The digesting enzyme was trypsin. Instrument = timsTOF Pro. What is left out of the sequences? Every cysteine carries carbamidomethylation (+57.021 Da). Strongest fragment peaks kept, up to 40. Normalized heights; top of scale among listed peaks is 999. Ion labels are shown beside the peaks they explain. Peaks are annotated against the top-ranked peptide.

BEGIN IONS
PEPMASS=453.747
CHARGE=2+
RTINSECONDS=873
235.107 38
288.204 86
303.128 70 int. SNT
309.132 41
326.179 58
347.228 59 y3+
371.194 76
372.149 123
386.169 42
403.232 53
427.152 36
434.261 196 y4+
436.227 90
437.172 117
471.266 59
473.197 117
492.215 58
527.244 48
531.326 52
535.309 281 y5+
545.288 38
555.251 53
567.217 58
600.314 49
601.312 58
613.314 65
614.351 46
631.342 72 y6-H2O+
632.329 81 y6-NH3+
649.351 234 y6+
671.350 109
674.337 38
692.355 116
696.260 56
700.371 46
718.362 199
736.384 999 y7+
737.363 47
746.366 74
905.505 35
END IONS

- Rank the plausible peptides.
  GLSNTSTVK (confident)

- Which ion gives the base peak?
  The peak at m/z 736.384 is the ion y7+, which here means the last 7 residues (SNTSTVK), charge 1+.

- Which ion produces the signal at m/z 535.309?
  The m/z 535.309 peak is y5+, meaning the last 5 residues (TSTVK), charge 1+.

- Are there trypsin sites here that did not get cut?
  Missed sites: 0.